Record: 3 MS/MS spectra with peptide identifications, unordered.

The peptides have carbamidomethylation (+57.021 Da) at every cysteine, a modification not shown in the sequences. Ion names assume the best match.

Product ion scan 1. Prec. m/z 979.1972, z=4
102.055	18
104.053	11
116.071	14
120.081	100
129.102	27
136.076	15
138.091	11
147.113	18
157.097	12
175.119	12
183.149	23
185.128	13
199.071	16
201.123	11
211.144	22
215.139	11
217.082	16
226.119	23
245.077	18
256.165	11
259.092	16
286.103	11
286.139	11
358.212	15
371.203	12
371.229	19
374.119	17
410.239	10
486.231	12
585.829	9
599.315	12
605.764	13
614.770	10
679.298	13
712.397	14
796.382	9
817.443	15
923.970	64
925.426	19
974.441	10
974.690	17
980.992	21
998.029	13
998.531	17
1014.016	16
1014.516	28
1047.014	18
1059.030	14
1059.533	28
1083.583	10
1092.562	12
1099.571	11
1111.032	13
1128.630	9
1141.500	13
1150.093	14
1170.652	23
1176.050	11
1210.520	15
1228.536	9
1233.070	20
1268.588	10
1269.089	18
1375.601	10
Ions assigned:
- 147.113: y1
- 371.203: y3
- 486.231: y4
- 599.315: y5
- 712.397: y6
- 1170.652: y10
- 585.829: y10(2+)
- 923.970: y16(2+)
- 980.992: y17(2+)
- 211.144: b2
- 410.239: b5
- 129.102: y1-H2O
- 183.149: a2
- 974.441: precursor-H2O(4+)
- 974.690: precursor-NH3(4+)
- 226.119: int PAG
- 374.119: int DEE
- 102.055: Imm-E
- 104.053: Imm-M
- 120.081: Imm-F
- 136.076: Imm-Y
ID: LPAGAGEGEESESFADEEM[+15.9949]NPQSSNYPFTILLDSHK at M+1
Confidence: 85%
Runners-up: none found

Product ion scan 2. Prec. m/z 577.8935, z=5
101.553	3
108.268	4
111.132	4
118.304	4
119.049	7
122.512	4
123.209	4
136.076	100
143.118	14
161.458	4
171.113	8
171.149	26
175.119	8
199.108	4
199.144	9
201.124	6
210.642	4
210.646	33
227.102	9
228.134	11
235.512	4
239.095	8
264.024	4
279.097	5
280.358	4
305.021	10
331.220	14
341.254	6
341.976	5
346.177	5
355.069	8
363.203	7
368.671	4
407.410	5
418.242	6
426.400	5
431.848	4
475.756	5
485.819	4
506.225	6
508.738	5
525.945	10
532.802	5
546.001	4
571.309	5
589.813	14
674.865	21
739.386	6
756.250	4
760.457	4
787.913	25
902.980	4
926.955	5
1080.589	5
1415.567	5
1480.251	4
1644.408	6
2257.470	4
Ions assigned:
- 175.119: y1
- 331.220: y2
- 418.242: y6(2+)
- 475.756: y7(2+)
- 589.813: y9(2+)
- 674.865: y11(2+)
- 739.386: y12(2+)
- 787.913: y13(2+)
- 926.955: y15(2+)
- 199.144: b2
- 571.309: b6
- 171.149: a2
- 143.118: int GI-CO
- 171.113: int GI
- 199.108: int PE-CO
- 201.124: int IS
- 227.102: int PE
- 228.134: int GGL
- 279.097: int YD
- 136.076: Imm-Y
ID: VVGISDAYGGLYDPEGLDIDYLLDRR at M+1
Confidence: 90%
Runners-up: none found

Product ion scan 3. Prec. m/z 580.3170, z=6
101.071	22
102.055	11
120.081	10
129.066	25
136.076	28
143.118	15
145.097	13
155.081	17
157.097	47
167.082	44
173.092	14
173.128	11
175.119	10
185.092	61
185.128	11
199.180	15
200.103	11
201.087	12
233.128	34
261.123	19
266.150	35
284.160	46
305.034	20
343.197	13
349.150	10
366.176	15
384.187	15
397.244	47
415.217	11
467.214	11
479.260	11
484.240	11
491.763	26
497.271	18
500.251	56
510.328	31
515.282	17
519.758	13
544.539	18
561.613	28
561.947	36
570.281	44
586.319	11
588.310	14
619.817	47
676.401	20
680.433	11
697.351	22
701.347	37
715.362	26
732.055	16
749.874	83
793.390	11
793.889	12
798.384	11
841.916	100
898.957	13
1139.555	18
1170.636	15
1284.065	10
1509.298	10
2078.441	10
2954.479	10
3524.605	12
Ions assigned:
- 175.119: y1
- 588.310: y5
- 484.240: y8(2+)
- 519.758: y9(2+)
- 1139.555: y10
- 570.281: y10(2+)
- 619.817: y11(2+)
- 701.347: y12(2+)
- 749.874: y13(2+)
- 500.251: y13(3+)
- 793.390: y14(2+)
- 841.916: y15(2+)
- 561.613: y15(3+)
- 129.066: b2
- 200.103: b3
- 515.282: b6
- 586.319: b7
- 715.362: b8
- 1170.636: b13
- 384.187: b5-H2O
- 497.271: b6-H2O
- 697.351: b8-H2O
- 101.071: a2
- 145.097: int AT-CO
- 155.081: int AT-H2O
- 157.097: int PS-CO
- 167.082: int PS-H2O
- 173.092: int AT
- 185.092: int PS
- 185.128: int IA
- 201.087: int AE
- 233.128: int PY-CO
- 261.123: int PY
- 266.150: int PSV-H2O
- 284.160: int PSV
- 343.197: int TALG
- 397.244: int IPSV
- 415.217: int TIAE
- 510.328: int PSVLI
- 102.055: Imm-E
- 136.076: Imm-Y
- 561.947: y15(3+)+i
- 793.889: y14(2+)+i
ID: AGATTIAEITALGIPSVLIPSPYVTANHQEVNAR at M+2
Confidence: 90%
Runners-up: none found

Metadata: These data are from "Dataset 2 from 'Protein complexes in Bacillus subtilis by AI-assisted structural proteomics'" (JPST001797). Organism: Bacillus subtilis subsp. subtilis str. 168. Whole-cell crosslinking mass spectrometry maps protein-protein interactions in Bacillus subtilis. Cells were crosslinked in suspension with the cleavable crosslinker DSSO, lysed, and this dataset covers the cell debris (insoluble) proteome, digested, enriched and fractionated by strong cation exchange and peptide size exclusion chromatography. Interactions were used to validate AlphaFold-Multimer structural models. Sample details: strain: 168; material: cell debris (insoluble fraction); treatment: in-cell crosslinking with DSSO; fraction: SCX 1, SEC 6. Protease for the digest: trypsin. Acquired on Q Exactive HF.